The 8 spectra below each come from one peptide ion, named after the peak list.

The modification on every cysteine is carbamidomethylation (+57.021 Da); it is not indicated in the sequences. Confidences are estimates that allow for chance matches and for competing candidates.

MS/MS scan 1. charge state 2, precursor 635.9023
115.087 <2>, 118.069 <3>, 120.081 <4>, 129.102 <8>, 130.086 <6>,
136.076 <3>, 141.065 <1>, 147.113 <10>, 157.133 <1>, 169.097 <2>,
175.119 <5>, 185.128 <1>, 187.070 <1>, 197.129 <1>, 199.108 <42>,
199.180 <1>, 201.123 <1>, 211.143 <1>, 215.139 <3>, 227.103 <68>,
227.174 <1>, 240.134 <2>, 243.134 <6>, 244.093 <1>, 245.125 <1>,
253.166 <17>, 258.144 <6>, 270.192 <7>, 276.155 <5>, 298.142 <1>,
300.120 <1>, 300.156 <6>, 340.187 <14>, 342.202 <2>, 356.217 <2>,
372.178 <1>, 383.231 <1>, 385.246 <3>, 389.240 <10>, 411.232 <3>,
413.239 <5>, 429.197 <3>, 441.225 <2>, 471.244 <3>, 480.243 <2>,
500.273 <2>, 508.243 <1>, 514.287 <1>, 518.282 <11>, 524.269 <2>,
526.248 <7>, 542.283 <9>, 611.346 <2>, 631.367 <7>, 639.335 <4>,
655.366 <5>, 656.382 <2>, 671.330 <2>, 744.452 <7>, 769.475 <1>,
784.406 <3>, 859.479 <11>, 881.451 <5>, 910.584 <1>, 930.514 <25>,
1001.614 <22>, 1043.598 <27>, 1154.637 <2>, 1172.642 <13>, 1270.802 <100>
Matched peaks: {"1270.802": "p", "1001.614": "y9", "253.166": "b2-NH3", "270.192": "b2", "175.119": "y1", "120.081": "F immonium", "910.584": "b8", "245.125": "y2-NH3"}
Assignment: LRPALVFLVSR (90%)

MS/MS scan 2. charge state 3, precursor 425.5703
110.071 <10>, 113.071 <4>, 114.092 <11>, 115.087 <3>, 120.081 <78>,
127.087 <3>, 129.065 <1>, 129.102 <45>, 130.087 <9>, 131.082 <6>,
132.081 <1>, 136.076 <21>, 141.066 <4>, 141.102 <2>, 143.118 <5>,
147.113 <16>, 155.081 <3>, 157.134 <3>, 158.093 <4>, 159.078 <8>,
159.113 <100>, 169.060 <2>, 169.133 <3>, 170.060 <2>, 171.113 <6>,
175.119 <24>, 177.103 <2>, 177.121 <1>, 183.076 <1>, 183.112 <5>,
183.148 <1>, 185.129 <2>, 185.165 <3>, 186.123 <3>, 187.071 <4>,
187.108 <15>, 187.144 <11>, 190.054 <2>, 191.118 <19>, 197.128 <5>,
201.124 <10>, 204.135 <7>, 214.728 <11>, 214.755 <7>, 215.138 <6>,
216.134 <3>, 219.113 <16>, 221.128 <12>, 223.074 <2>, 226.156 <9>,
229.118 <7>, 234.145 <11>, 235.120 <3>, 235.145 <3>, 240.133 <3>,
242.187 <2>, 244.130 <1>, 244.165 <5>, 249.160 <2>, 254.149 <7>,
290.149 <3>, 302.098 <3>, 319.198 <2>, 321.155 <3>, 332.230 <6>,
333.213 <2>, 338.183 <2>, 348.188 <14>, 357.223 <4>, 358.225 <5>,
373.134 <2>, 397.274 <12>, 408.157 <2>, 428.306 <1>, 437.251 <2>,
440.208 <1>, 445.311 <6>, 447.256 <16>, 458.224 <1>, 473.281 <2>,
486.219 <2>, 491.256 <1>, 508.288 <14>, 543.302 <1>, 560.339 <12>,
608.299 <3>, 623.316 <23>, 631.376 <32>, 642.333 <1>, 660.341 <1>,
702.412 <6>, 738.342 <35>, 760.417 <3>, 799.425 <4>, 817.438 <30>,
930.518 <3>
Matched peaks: {"159.113": "a2", "129.102": "y1-H2O", "631.376": "y6", "817.438": "y8", "147.113": "y1", "187.108": "b2", "560.339": "y5", "130.087": "y1-NH3", "204.135": "y2", "332.230": "y3", "445.311": "y4", "799.425": "y8-H2O", "930.518": "y9", "760.417": "y7", "186.123": "y2-H2O", "216.134": "a3", "373.134": "int. GEAD", "244.130": "b3"}
Assignment: SVGTLGEADLKGK (99%)

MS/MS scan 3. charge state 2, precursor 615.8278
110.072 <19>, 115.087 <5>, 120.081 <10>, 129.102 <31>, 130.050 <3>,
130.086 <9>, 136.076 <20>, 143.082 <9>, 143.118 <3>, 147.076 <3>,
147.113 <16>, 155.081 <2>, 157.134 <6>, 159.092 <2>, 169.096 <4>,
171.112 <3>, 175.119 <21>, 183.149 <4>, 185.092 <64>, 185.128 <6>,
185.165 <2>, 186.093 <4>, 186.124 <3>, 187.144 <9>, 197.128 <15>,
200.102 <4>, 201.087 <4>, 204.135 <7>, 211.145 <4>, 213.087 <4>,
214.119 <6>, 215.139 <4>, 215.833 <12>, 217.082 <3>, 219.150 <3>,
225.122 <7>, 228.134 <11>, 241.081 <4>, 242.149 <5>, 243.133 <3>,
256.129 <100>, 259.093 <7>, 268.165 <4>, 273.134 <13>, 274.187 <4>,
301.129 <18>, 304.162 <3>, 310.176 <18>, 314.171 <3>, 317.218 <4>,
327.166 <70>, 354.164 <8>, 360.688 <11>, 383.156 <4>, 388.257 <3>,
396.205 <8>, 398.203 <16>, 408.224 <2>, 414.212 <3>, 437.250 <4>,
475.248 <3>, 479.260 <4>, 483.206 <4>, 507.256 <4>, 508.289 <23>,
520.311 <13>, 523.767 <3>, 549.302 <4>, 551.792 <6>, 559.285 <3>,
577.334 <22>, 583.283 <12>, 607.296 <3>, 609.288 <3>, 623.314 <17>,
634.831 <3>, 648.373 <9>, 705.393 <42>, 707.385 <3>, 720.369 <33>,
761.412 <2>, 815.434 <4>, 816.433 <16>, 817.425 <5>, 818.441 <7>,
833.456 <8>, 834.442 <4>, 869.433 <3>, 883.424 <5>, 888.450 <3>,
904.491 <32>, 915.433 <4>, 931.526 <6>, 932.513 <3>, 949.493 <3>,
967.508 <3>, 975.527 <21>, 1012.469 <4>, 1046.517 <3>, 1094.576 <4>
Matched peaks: {"256.129": "b3", "327.166": "b4", "185.092": "b2", "705.393": "y7", "904.491": "y9", "129.102": "y1-H2O", "577.334": "y5", "975.527": "y10", "136.076": "Y immonium", "310.176": "y2", "147.113": "y1", "816.433": "y8-NH3", "398.203": "b5", "520.311": "y4", "583.283": "b7", "228.134": "a3", "143.082": "int. AA", "648.373": "y6", "130.086": "y1-NH3", "833.456": "y8", "214.119": "int. AAA", "115.087": "int. AA-CO", "186.093": "b2 M+1", "211.145": "int. PL", "200.102": "int. AQ", "183.149": "int. PL-CO", "268.165": "int. GPL", "155.081": "int. GP"}
Assignment: (ac)-AAAAAQGAGPLYK (99%)

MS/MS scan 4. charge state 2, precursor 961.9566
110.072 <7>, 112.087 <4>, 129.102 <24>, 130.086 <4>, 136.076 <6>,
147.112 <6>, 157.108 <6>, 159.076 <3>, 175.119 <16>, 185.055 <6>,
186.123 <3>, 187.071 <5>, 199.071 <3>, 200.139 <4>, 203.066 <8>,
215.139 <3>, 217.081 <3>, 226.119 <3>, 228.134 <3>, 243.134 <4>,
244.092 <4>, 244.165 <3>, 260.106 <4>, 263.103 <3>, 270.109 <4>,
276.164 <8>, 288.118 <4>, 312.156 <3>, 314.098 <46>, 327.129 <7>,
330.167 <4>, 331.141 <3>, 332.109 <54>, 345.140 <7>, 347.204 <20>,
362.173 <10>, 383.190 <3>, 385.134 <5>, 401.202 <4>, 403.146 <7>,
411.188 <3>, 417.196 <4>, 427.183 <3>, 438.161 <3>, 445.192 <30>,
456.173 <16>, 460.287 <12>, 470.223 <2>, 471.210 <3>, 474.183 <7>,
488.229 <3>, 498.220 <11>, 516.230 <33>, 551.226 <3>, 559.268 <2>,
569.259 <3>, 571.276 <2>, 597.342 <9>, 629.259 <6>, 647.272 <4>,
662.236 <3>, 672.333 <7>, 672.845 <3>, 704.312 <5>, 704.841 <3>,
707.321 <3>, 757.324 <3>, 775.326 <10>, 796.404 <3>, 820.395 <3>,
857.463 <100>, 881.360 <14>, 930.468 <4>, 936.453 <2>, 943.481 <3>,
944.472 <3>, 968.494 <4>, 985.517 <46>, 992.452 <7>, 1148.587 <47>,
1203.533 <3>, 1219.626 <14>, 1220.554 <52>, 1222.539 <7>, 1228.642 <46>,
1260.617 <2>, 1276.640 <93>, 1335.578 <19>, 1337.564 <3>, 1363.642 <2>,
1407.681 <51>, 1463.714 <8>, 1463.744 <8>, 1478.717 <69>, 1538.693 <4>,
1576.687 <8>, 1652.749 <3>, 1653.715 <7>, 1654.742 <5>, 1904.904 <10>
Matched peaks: {"857.463": "y7", "1276.640": "y11", "1478.717": "y13", "332.109": "b3", "1407.681": "y12", "1148.587": "y9", "314.098": "b3-H2O", "985.517": "y8", "516.230": "b5", "445.192": "b4", "347.204": "y3", "175.119": "y1", "1219.626": "y10", "460.287": "y4", "498.220": "b5-H2O", "775.326": "b8", "597.342": "y5", "1576.687": "b14", "203.066": "b2", "276.164": "y2", "110.072": "H immonium", "136.076": "Y immonium", "157.108": "y1-H2O", "629.259": "b6-H2O", "185.055": "b2-H2O", "260.106": "int. AMG", "112.087": "R-NH3 immonium", "417.196": "a4", "243.134": "int. EI", "401.202": "int. SEIA", "968.494": "y8-NH3", "647.272": "b6", "330.167": "int. SEI", "199.071": "int. SE-H2O", "312.156": "int. SEI-H2O", "226.119": "int. QP", "757.324": "b8-H2O", "796.404": "y14^2", "427.183": "b4-H2O", "217.081": "int. SE", "215.139": "int. EI-CO", "331.141": "int. AMGA"}
Assignment: DSEIAMGAYQPYHLATR (99%)

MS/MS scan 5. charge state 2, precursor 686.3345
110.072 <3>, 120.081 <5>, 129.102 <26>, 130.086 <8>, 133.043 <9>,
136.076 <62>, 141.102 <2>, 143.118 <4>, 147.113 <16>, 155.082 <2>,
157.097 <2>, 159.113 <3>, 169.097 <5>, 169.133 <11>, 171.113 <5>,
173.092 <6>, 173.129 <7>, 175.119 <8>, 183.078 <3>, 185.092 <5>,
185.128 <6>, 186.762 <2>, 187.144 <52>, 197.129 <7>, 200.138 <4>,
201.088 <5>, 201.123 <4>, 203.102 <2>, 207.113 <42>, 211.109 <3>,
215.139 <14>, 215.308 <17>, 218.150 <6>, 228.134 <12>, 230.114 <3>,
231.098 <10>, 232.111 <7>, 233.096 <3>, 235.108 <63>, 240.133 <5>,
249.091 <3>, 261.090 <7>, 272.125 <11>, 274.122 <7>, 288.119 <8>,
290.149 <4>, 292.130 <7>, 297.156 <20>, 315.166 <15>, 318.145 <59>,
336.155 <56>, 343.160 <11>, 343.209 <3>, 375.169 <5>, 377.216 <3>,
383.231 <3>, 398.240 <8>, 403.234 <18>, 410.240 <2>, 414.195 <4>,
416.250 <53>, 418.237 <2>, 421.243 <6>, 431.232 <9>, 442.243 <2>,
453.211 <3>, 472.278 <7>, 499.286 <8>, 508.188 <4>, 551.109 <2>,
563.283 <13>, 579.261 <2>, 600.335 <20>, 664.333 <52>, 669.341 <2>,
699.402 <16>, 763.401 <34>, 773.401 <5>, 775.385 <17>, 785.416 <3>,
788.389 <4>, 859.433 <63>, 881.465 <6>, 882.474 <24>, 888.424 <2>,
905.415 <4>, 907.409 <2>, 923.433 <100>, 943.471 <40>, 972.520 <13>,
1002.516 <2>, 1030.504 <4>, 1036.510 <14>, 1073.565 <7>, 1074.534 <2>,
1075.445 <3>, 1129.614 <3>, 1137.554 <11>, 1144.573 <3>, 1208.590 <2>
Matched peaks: {"923.433": "y8", "859.433": "y8-CH4SO", "235.108": "b2", "136.076": "Y immonium", "318.145": "b3-H2O", "336.155": "b3", "416.250": "y4", "187.144": "int. TI-CO", "664.333": "y6", "207.113": "a2", "763.401": "y7", "129.102": "y1-H2O", "600.335": "y6-CH4SO", "147.113": "y1", "699.402": "y7-CH4SO", "1036.510": "y9", "215.139": "int. TI", "563.283": "y5", "972.520": "y9-CH4SO", "1137.554": "y10", "431.232": "b4-H2O", "133.043": "C(cam) immonium", "130.086": "y1-NH3", "398.240": "y4-H2O", "499.286": "y5-CH4SO", "197.129": "int. TI-H2O", "274.122": "int. IC", "1073.565": "y10-CH4SO", "173.092": "int. AT", "218.150": "y2", "375.169": "int. TIC", "201.123": "y2-NH3", "200.138": "y2-H2O", "905.415": "y8-H2O", "508.188": "int. CVTM(ox)", "249.091": "int. TM(ox)", "453.211": "y8-H2O^2", "155.082": "int. AT-H2O", "1208.590": "y11"}
Assignment: YATICVTM(ox)PTAK (99%)

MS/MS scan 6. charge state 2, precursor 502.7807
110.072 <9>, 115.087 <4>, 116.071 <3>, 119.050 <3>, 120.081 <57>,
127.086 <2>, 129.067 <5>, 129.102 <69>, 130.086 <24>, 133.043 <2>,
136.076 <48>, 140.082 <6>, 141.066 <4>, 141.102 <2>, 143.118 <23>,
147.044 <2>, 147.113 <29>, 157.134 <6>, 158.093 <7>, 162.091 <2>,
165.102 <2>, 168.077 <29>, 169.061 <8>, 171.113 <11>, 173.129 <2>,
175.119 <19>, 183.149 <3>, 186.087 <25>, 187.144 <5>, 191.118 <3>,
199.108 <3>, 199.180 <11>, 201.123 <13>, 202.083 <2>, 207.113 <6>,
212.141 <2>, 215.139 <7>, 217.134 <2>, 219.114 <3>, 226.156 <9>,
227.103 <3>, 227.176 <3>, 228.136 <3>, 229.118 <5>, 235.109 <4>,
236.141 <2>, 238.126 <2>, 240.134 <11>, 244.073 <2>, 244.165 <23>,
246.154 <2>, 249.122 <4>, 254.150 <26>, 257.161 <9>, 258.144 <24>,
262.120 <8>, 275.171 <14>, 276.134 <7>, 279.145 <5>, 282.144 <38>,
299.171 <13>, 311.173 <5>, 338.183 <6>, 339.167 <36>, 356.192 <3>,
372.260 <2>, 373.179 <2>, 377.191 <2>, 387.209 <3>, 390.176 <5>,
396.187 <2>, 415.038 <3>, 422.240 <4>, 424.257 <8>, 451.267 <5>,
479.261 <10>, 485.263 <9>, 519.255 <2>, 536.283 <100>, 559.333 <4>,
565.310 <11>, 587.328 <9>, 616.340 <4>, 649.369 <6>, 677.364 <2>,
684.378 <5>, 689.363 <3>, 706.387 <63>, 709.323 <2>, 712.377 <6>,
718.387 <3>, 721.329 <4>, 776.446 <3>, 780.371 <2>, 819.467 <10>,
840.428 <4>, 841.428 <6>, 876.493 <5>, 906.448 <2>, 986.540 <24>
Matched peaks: {"536.283": "y5", "129.102": "y1-H2O", "706.387": "y7", "120.081": "F immonium", "282.144": "b3-NH3", "339.167": "b4-NH3", "168.077": "b2-H2O", "147.113": "y1", "186.087": "b2", "130.086": "y1-NH3", "258.144": "y2-NH3", "143.118": "int. GI-CO", "275.171": "y2", "299.171": "b3", "565.310": "b7-H2O", "171.113": "int. GI", "819.467": "y8", "479.261": "y4", "257.161": "y2-H2O", "262.120": "int. GGF", "169.061": "b2-NH3", "276.134": "int. FQ", "158.093": "a2", "649.369": "y6", "338.183": "b4-H2O", "712.377": "b8-H2O", "841.428": "b9-NH3", "451.267": "b5-H2O", "390.176": "int. GGFQ", "876.493": "y9", "422.240": "y3", "840.428": "b9-H2O", "356.192": "b4", "689.363": "y7-NH3", "228.136": "int. GIG", "519.255": "y5-NH3"}
Assignment: QGIGIGGFQK (99%)

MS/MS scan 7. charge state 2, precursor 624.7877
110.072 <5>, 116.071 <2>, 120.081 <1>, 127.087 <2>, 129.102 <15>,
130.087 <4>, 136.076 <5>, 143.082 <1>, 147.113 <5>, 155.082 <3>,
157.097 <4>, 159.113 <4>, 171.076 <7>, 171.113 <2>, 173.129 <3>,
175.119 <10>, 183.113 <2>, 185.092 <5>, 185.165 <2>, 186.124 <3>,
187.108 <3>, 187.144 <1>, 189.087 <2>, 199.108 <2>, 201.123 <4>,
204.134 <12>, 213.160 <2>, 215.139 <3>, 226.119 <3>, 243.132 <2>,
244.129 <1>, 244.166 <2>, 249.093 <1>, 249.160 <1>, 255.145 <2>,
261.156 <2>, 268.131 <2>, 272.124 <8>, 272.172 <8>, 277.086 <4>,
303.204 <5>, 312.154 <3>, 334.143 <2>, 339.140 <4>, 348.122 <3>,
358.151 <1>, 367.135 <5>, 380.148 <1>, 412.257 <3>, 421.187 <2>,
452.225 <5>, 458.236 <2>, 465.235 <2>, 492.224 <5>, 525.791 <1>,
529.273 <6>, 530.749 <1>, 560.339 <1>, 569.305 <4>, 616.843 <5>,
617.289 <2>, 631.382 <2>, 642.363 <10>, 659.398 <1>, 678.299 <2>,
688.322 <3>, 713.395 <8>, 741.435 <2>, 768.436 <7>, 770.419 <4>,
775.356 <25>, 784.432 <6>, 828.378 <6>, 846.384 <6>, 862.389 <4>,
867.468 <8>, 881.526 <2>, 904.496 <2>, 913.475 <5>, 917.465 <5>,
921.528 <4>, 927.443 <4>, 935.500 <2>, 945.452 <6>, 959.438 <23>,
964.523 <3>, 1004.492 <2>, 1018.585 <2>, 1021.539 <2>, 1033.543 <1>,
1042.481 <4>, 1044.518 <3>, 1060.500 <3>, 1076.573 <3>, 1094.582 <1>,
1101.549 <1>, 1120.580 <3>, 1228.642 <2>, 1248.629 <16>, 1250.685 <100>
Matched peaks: {"775.356": "y6", "959.438": "y8", "129.102": "y1-H2O", "272.124": "b3-H2O", "171.076": "b2-H2O", "147.113": "y1", "492.224": "y4", "862.389": "y7", "1042.481": "y9-H2O", "130.087": "y1-NH3", "678.299": "y5", "421.187": "y3", "189.087": "b2", "261.156": "y2", "244.129": "y2-NH3", "530.749": "y9^2"}
Assignment: STTPSPWACNK (99%)

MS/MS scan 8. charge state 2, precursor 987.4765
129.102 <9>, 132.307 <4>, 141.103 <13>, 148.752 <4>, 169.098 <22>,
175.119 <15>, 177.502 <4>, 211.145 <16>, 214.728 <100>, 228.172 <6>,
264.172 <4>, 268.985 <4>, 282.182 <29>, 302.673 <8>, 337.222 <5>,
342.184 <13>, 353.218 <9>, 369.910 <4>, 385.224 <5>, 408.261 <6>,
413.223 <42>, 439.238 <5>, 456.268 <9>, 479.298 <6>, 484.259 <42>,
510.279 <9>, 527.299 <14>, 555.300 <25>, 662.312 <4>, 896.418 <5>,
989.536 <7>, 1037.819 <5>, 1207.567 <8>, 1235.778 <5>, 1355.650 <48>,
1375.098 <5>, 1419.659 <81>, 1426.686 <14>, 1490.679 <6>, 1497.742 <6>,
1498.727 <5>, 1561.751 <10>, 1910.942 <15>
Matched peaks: {"1419.659": "y11", "484.259": "b5", "413.223": "b4", "282.182": "b3", "555.300": "b6", "169.098": "b2", "211.145": "int. PL", "175.119": "y1", "527.299": "a6", "342.184": "int. PLM", "141.103": "a2", "1497.742": "y13-CH4SO", "264.172": "b3-H2O"}
Assignment: APLMAAPDWEEKEM(ox)ALR (90%)

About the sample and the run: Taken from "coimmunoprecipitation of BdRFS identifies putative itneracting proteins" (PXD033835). Species: Brachypodium distachyon. Protein digestion was performed with trypsin. Instrument | Q Exactive HF. Multiply charged fragments may be listed at their singly charged m/z, since the data were charge-deconvoluted.